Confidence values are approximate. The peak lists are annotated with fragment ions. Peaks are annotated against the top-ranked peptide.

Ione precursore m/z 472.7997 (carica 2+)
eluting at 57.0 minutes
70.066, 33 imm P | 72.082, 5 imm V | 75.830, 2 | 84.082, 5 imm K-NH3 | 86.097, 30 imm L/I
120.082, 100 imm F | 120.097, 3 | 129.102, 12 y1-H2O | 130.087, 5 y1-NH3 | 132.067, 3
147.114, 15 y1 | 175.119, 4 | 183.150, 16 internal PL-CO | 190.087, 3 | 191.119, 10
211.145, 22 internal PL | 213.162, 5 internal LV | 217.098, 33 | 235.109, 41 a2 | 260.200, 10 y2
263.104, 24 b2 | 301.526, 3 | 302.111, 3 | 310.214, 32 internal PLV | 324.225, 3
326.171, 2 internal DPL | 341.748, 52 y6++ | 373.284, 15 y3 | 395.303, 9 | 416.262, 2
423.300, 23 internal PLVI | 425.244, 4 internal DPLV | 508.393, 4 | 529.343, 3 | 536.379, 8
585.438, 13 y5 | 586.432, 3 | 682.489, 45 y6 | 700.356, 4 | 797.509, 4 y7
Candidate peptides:
* FDPLVILK (99%)
Mods: none
Molecular formula: C47H77N9O11
Calculated mass: 943.5743 Da
Error: +11.2 ppm
Neutral mass: 943.585 Da
Stretches of unproven order: L4-V5

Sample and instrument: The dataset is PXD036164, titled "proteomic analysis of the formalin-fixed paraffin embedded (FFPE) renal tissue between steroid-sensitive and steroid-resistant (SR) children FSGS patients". Derived from Homo sapiens. Recorded for this sample: material: kidney biopsy, formalin-fixed paraffin-embedded; clinical group: focal segmental glomerulosclerosis (children). Proteins were proteolysed with trypsin. The fragmentation method was HCD, and the measurements were made on Q Exactive HF.